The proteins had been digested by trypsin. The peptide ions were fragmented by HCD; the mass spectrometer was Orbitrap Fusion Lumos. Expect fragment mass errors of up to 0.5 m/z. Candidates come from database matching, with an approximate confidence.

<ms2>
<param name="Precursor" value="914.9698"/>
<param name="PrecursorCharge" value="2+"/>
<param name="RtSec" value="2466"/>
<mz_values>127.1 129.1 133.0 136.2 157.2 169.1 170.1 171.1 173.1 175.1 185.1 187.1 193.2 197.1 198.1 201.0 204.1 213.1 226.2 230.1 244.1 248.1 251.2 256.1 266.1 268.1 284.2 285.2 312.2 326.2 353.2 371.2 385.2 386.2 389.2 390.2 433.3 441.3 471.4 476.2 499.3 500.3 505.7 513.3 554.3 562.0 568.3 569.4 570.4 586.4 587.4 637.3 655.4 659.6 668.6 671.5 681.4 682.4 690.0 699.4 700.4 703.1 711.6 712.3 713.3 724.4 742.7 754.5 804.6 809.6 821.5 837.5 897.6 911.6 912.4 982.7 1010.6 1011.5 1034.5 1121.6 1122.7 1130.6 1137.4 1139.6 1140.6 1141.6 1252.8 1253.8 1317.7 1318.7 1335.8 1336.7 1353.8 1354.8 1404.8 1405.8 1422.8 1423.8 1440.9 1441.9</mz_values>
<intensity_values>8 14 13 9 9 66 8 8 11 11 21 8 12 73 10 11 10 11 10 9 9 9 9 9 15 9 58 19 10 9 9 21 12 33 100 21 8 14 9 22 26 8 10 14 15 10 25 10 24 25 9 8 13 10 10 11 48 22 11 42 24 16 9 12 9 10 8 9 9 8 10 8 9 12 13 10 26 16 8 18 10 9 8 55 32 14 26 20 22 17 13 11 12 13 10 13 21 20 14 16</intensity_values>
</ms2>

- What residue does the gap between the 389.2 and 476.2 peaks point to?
  The gap equals 87.0 and corresponds to serine (S), which has a residue mass of 87.0.

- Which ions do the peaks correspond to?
  - y2 +SS, 193.2
- y4 +PV, 389.2
- y5 +S, 476.2
- y11, 1130.6
- b3 +TFH, 386.2
- b4 +L, 499.3
- b5 +S, 586.4
- b6 +L, 699.4
- b8 +PD, 911.6
- b9 +V, 1010.6
- b10 +E, 1139.6
- b11 +L, 1252.8
- b12 +T, 1353.8
- b13 +S, 1440.9
- y2-H2O, 175.1
- b5-H2O, 568.3
- b6-H2O, 681.4
- b10-H2O, 1121.6
- b12-H2O, 1335.8
- b13-H2O, 1422.8
- a4, 471.4
- a6, 671.5
- y4 isotope, 390.2
- b4 isotope, 500.3
- b5-H2O isotope, 569.4
- b5 isotope, 587.4
- b6-H2O isotope, 682.4
- b6 isotope, 700.4
- b9 isotope, 1011.5
- b10-H2O isotope, 1122.7
- b10 isotope, 1140.6
- b11 isotope, 1253.8
- b12-H2O isotope, 1336.7
- b13-H2O isotope, 1423.8

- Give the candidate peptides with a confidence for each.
  TFHLSLPDVELTSPVSS (confidence 99%)